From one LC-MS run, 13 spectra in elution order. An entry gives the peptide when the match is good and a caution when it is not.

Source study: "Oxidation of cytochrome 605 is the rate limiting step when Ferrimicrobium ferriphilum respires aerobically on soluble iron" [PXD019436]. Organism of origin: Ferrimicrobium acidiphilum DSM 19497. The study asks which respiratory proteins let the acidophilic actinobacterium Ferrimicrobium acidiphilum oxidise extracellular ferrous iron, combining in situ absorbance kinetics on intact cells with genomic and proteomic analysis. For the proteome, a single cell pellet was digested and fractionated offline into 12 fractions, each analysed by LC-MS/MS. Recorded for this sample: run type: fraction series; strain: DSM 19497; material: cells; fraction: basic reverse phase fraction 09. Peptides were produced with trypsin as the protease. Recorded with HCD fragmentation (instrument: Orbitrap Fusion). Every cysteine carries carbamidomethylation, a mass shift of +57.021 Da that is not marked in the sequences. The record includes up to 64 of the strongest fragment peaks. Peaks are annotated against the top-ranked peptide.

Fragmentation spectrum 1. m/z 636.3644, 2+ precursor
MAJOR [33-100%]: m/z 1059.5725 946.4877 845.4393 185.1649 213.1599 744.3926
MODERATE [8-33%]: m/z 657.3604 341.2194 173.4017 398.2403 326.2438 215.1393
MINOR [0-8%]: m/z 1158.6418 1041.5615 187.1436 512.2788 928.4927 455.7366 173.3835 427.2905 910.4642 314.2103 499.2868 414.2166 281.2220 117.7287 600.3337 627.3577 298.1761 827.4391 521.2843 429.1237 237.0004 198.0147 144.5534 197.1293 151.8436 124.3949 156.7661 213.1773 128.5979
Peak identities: 341.2194 [y3+ +PPK] | 398.2403 [y4+ +G] | 499.2868 [y5+ +T] | 600.3337 [y6+ +T] | 657.3604 [y7+ +G] | 744.3926 [y8+ +S] | 845.4393 [y9+ +T] | 946.4877 [y10+ +T] | 1059.5725 [y11+ +I] | 1158.6418 [y12+ +V] | 213.1599 [b2+ +IV] | 326.2438 [b3+ +I] | 427.2905 [b4+ +T] | 827.4391 [y9-H2O+] | 414.2166 [y9-H2O++] | 1041.5615 [y11-H2O+] | 521.2843 [y11-H2O++] | 185.1649 [a2+] | 627.3577 [precursor-H2O++] | 187.1436 [internal-IT-CO] | 197.1293 [internal-IT-H2O] | 215.1393 [internal-IT] | 314.2103 [internal-VIT]
First choice: IVITTSGTTGPPK (99%)
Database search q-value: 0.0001
Protein: Short-chain-fatty-acid--CoA ligase (fadK1, A0A0D8FRB2)
Residues: 75-87
Organism: Ferrimicrobium acidiphilum
Residues the ladder does not order: P11-K13

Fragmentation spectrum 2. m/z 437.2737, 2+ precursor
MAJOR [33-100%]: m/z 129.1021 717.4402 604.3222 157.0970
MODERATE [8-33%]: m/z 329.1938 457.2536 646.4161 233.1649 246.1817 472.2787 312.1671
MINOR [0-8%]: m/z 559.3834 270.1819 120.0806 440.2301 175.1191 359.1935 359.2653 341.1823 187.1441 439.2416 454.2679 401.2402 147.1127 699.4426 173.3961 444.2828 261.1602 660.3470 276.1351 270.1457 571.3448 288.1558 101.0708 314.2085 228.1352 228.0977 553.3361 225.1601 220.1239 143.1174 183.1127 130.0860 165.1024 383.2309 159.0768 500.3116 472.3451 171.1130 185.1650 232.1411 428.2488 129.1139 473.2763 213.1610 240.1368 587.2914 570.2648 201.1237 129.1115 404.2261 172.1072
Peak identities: 147.1127 [y1+ +K] | 246.1817 [y2+ +V] | 359.2653 [y3+ +L] | 472.3451 [y4+ +L] | 559.3834 [y5+ +S] | 646.4161 [y6+ +S] | 717.4402 [y7+ +A] | 157.0970 [b2+ +GV] | 228.1352 [b3+ +A] | 130.0860 [y1-NH3+] | 699.4426 [y7-H2O+] | 129.1021 [a2+] | 143.1174 [internal-VA-CO] | 159.0768 [internal-AS] | 171.1130 [internal-VA] | 183.1127 [internal-SL-H2O] | 185.1650 [internal-LV-CO] | 201.1237 [internal-SL] | 213.1610 [internal-LV] | 270.1457 [internal-SSL-H2O] | 288.1558 [internal-SSL] | 314.2085 [internal-SLL] | 359.1935 [internal-ASSL] | 401.2402 [internal-SSLL]
First choice: GVASSLLVK (99%)
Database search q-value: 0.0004
Protein: Arginine biosynthesis bifunctional protein ArgJ (argJ, A0A0D8FSV9)
Residues: 287-295
Organism: Ferrimicrobium acidiphilum
Residues the ladder does not order: G1-V2

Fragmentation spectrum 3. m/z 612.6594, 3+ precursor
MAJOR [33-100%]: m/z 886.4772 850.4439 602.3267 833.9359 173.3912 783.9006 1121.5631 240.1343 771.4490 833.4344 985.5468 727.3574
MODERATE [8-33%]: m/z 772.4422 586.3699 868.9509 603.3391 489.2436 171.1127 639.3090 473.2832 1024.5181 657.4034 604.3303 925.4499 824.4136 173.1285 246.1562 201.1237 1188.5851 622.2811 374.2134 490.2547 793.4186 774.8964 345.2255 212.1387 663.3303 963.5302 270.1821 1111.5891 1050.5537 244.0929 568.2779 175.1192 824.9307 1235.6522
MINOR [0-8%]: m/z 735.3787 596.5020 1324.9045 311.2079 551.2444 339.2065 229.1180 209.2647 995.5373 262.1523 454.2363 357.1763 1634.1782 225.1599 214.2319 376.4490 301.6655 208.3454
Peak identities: 175.1192 [y1+ +R] | 246.1562 [y2+ +A] | 374.2134 [y3+ +Q] | 489.2436 [y4+ +D] | 602.3267 [y5+ +L] | 301.6655 [y5++] | 1188.5851 [y11+] | 663.3303 [y12++ +H] | 727.3574 [y14++ +GA] | 783.9006 [y15++ +L] | 833.4344 [y16++ +V] | 868.9509 [y17++ +A] | 171.1127 [b2+ +VA] | 270.1821 [b3+ +V] | 850.4439 [b9+] | 1121.5631 [b12+ +VDG] | 774.8964 [y15-H2O++] | 201.1237 [internal-LD-CO] | 229.1180 [internal-LD] | 244.0929 [internal-DQ] | 357.1763 [internal-LDQ] | 833.9359 [y16++ 13C]
First choice: VAVLGAHSDVDGILDQAR (99%)
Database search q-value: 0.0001
Protein: 1-deoxy-D-xylulose 5-phosphate reductoisomerase (dxr, A0A0D8FWS6)
Residues: 30-47
Organism: Ferrimicrobium acidiphilum
Residues the ladder does not order: G5-A6, S8-D9, V10-G12

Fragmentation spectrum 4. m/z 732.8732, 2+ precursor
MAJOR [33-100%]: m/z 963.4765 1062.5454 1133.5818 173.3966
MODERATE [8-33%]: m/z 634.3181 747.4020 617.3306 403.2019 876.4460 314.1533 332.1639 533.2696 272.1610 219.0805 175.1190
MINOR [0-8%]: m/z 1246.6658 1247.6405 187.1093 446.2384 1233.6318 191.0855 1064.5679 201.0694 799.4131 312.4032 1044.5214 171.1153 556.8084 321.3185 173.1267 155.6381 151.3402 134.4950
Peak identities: 175.1190 [y1+ +R] | 446.2384 [y4+ +GVD] | 533.2696 [y5+ +S] | 634.3181 [y6+ +T] | 747.4020 [y7+ +L] | 876.4460 [y8+ +E] | 963.4765 [y9+ +S] | 1062.5454 [y10+ +V] | 1133.5818 [y11+ +A] | 1246.6658 [y12+ +I] | 219.0805 [b2+ +MS] | 332.1639 [b3+ +I] | 403.2019 [b4+ +A] | 201.0694 [b2-H2O+] | 314.1533 [b3-H2O+] | 191.0855 [a2+] | 187.1093 [internal-VS] | 272.1610 [internal-SIA]
First choice: MSIAVSELTSGVDR (99%)
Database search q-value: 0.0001
Protein: Uncharacterized protein (FEAC_12810, A0A0D8FV17)
Residues: 69-82
Organism: Ferrimicrobium acidiphilum
Residues the ladder does not order: M1-S2, G11-D13

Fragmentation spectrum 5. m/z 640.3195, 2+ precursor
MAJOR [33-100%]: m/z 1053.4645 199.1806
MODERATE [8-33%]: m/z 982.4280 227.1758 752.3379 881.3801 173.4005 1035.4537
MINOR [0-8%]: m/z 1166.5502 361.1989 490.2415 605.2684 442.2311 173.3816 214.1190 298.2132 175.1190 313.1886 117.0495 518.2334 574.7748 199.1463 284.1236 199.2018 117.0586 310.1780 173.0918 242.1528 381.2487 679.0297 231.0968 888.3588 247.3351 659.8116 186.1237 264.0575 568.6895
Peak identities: 175.1190 [y1+ +R] | 361.1989 [y2+ +W] | 490.2415 [y3+ +E] | 605.2684 [y4+ +D] | 752.3379 [y5+ +F] | 881.3801 [y6+ +E] | 982.4280 [y7+ +T] | 1053.4645 [y8+ +A] | 1166.5502 [y9+ +I] | 227.1758 [b2+ +II] | 298.2132 [b3+ +A] | 1035.4537 [y8-H2O+] | 518.2334 [y8-H2O++] | 574.7748 [y9-H2O++] | 381.2487 [b4-H2O+] | 199.1806 [a2+] | 173.0918 [internal-AT] | 231.0968 [internal-TE]
First choice: IIATEFDEWR (99%)
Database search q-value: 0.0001
Protein: Gluconate 5-dehydrogenase (gno, A0A0D8FTQ0)
Residues: 233-242
Organism: Ferrimicrobium acidiphilum
Residues the ladder does not order: none

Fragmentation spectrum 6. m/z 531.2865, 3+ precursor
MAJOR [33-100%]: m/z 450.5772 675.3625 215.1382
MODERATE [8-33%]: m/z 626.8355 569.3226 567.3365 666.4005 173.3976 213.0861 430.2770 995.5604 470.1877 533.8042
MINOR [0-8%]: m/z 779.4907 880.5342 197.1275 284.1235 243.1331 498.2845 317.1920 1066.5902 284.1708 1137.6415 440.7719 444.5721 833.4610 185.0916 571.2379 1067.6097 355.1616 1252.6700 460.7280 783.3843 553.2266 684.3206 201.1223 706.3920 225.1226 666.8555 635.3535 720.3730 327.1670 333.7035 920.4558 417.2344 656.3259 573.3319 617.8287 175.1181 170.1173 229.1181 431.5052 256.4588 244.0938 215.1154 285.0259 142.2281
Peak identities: 175.1181 [y1+ +R] | 317.1920 [y3+ +AA] | 430.2770 [y4+ +L] | 567.3365 [y5+ +H] | 284.1708 [y5++] | 666.4005 [y6+ +V] | 333.7035 [y6++] | 779.4907 [y7+ +L] | 880.5342 [y8+ +T] | 440.7719 [y8++] | 995.5604 [y9+ +D] | 498.2845 [y9++] | 1066.5902 [y10+ +A] | 533.8042 [y10++] | 1137.6415 [y11+ +A] | 569.3226 [y11++] | 1252.6700 [y12+ +D] | 626.8355 [y12++] | 675.3625 [y13++ +P] | 450.5772 [y13+++] | 243.1331 [b2+ +EI] | 617.8287 [y12-H2O++] | 666.8555 [y13-NH3++] | 225.1226 [b2-H2O+] | 215.1382 [a2+] | 185.0916 [internal-PD-CO] | 213.0861 [internal-PD] | 284.1235 [internal-PDA] | 355.1616 [internal-PDAA] | 470.1877 [internal-PDAAD] | 571.2379 [internal-PDAADT]
First choice: EIPDAADTLVHLAAR (99%)
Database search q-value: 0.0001
Protein: UDP-glucose 4-epimerase (galE, A0A0D8FXQ9)
Residues: 75-89
Organism: Ferrimicrobium acidiphilum
Residues the ladder does not order: E1-I2

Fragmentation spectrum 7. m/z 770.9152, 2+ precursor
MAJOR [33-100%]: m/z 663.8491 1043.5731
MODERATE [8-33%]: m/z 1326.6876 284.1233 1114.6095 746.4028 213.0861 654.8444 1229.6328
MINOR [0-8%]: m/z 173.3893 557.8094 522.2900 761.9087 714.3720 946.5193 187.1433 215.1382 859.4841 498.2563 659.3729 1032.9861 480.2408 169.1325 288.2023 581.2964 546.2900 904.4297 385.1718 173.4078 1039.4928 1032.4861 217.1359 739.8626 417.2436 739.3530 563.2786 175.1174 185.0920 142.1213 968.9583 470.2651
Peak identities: 175.1174 [y1+ +R] | 288.2023 [y2+ +L] | 417.2436 [y3+ +E] | 546.2900 [y4+ +E] | 659.3729 [y5+ +L] | 746.4028 [y6+ +S] | 859.4841 [y7+ +L] | 946.5193 [y8+ +S] | 1043.5731 [y9+ +P] | 522.2900 [y9++] | 1114.6095 [y10+ +A] | 557.8094 [y10++] | 1229.6328 [y11+ +D] | 1326.6876 [y12+ +P] | 663.8491 [y12++] | 714.3720 [y13++ +T] | 215.1382 [b2+ +LT] | 498.2563 [b5+ +PDA] | 654.8444 [y12-H2O++] | 480.2408 [b5-H2O+] | 187.1433 [a2+] | 761.9087 [precursor-H2O++] | 185.0920 [internal-PS] | 213.0861 [internal-PD] | 284.1233 [internal-PDA] | 385.1718 [internal-TPDA] | 581.2964 [internal-PDAPSL]
First choice: LTPDAPSLSLEELR (99%)
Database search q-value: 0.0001
Protein: Nickel pincer cofactor biosynthesis protein LarC (FEAC_16440, A0A0D8FTF5)
Residues: 46-59
Organism: Ferrimicrobium acidiphilum
Residues the ladder does not order: none

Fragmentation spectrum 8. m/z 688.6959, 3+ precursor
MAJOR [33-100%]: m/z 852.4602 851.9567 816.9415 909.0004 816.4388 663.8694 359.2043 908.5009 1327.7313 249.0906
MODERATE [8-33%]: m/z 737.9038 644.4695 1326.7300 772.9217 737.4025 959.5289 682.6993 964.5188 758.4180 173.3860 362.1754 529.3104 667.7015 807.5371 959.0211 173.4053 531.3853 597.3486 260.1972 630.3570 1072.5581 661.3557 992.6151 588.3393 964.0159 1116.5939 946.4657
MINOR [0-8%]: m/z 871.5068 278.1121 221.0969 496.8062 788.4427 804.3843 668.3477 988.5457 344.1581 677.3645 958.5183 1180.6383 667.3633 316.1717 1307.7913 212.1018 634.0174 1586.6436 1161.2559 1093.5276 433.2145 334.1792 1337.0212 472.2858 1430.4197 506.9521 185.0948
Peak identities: 260.1972 [y2+ +IK] | 1116.5939 [y9+] | 1326.7300 [y11+ +PL] | 663.8694 [y11++] | 737.4025 [y12++ +F] | 772.9217 [y13++ +A] | 816.4388 [y14++ +S] | 851.9567 [y15++ +A] | 908.5009 [y16++ +L] | 959.0211 [y17++ +T] | 249.0906 [b2+ +M(+15.99)T] | 362.1754 [b3+ +L] | 433.2145 [b4+ +A] | 221.0969 [a2+] | 334.1792 [a3+] | 667.3633 [precursor-CH4SO+++] | 682.6993 [precursor-H2O+++] | 667.7015 [precursor-CH4SO+++ 13C] | 737.9038 [y12++ 13C] | 816.9415 [y14++ 13C] | 852.4602 [y15++ 13C] | 909.0004 [y16++ 13C] | 959.5289 [y17++ 13C] | 1327.7313 [y11+ 13C]
First choice: M(+15.99)TLASAFPLEEELRAEIK (99%)
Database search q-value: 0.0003
Protein: Cell shape-determining protein MreB (mreB1, A0A0D8FY42)
Residues: 215-232
Organism: Ferrimicrobium acidiphilum
Residues the ladder does not order: P8-L9, E10-E16, I17-K18

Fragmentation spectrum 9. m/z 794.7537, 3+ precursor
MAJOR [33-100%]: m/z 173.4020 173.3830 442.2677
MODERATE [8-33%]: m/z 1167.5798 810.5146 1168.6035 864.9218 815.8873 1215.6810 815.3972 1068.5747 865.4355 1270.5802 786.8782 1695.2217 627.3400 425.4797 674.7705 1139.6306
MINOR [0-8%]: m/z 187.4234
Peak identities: 442.2677 [y4+] | 810.5146 [y8+] | 1068.5747 [y10+ +EE] | 1215.6810 [y11+ +F] | 1167.5798 [b12+]
First choice: VPGSLPTDAESIFEEGVVIPPTK (60%) or something unlisted (40%)

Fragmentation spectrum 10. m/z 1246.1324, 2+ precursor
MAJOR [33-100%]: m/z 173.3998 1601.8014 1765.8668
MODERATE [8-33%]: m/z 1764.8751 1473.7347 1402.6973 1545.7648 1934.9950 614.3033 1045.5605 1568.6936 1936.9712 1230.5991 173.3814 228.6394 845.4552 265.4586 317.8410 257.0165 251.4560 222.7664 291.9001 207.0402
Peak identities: 1045.5605 [y9+] | 1402.6973 [y12+ +DEL] | 1473.7347 [y13+ +A] | 1601.8014 [y15+ +GA] | 1764.8751 [y16+ +Y] | 1934.9950 [y18+ +GL] | 614.3033 [b7+] | 1765.8668 [y16+ 13C]
First choice: ASADVLGLYGAADELSLEEVEALR (90%)
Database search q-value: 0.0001
Protein: Uncharacterized protein (FEAC_08180, A0A0D8FWQ9)
Residues: 86-109
Organism: Ferrimicrobium acidiphilum
Residues the ladder does not order: A1-L6, G10-A11, D13-L15, S16-R24

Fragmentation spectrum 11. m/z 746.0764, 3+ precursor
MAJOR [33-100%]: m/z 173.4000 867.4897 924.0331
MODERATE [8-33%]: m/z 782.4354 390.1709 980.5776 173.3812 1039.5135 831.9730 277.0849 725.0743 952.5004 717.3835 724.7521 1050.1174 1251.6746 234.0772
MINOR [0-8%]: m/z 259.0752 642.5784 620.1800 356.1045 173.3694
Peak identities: 952.5004 [y8+] | 1251.6746 [y11+ +LVS] | 782.4354 [y14++ +LQA] | 831.9730 [y15++ +V] | 867.4897 [y16++ +A] | 924.0331 [y17++ +L] | 980.5776 [y18++ +L] | 277.0849 [b2+ +M(+15.99)E] | 390.1709 [b3+ +L] | 717.3835 [y13-NH3++] | 259.0752 [b2-H2O+]
First choice: M(+15.99)ELLAVLQALVSHQGDLNIR (90%)
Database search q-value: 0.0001
Protein: ribonuclease H (rnhA, A0A0D8FYI5)
Residues: 7-26
Organism: Ferrimicrobium acidiphilum
Residues the ladder does not order: M1-E2, L7-A9, L10-S12, H13-R20

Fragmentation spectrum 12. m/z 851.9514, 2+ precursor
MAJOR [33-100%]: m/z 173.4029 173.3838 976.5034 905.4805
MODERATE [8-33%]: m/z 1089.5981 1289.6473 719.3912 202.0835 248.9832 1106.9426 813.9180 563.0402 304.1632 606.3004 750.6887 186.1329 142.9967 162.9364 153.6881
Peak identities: 606.3004 [y6+] | 719.3912 [y7+ +L] | 905.4805 [y8+ +W] | 976.5034 [y9+ +A] | 1089.5981 [y10+ +L] | 1289.6473 [y12+ +EA] | 202.0835 [b2+ +SN]
First choice: SNVIEALAWLSMAAAR (90%)
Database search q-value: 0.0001
Protein: Chromosome partition protein Smc (smc4, A0A0D8FQF5)
Residues: 36-51
Organism: Ferrimicrobium acidiphilum
Residues the ladder does not order: S1-N2, V3-I4, E5-A6, S11-R16

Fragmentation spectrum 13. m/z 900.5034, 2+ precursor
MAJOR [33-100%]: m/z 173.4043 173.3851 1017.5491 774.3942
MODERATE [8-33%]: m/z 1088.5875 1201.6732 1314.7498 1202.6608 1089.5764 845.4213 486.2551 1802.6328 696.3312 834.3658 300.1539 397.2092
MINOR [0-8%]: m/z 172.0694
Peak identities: 1017.5491 [y9+] | 1088.5875 [y10+ +A] | 1201.6732 [y11+ +L] | 1314.7498 [y12+ +L] | 300.1539 [b3+ +LDA] | 486.2551 [b5+ +SV]
First choice: LDASVLLAPIMGFIDPK (90%)
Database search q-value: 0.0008
Protein: Trehalase (FEAC_05640, A0A0D8FX71)
Residues: 460-476
Organism: Ferrimicrobium acidiphilum
Residues the ladder does not order: L1-A3, S4-V5, P9-K17